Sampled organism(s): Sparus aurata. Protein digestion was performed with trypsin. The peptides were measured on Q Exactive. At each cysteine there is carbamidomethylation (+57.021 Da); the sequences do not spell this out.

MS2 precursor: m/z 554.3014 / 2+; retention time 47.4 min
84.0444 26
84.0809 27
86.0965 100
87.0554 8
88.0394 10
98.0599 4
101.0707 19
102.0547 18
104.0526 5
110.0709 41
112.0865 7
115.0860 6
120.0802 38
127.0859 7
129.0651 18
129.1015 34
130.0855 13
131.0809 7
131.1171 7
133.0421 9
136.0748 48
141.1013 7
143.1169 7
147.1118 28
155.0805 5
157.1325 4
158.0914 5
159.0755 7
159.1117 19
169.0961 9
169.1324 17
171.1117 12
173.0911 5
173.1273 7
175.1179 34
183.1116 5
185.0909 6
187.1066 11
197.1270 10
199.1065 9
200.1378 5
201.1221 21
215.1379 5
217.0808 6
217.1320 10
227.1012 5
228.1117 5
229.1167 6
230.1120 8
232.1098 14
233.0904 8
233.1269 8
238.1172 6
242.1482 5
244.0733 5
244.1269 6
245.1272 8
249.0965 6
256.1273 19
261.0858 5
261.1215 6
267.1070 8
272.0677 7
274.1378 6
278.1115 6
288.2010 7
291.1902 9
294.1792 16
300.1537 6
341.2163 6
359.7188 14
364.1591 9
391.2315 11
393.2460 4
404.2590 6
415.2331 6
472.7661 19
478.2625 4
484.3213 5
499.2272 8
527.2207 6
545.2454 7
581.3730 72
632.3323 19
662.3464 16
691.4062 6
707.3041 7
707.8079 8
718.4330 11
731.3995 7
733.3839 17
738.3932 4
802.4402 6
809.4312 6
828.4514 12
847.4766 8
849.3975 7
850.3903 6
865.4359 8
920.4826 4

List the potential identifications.
1. YPEHPPLVR - 0.99

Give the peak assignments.
ion	m/z
imm. L/I	86.10
y(5)	581.37
imm. Y	136.07
imm. H	110.07
y(1)	175.12
imm. E-H2O	84.04
y(8)²⁺	472.77
imm. E	102.05
y(6)²⁺	359.72
y(6)	718.43
y(5)²⁺	291.19
int. PEH	364.16
a(4)	499.23
a(2)	233.13
y(7)	847.48
imm. R-NH3	112.09
y(7)-H2O²⁺	415.23
b(2)	261.12
b(4)	527.22
y(4)	484.32
y(1)-NH3	158.09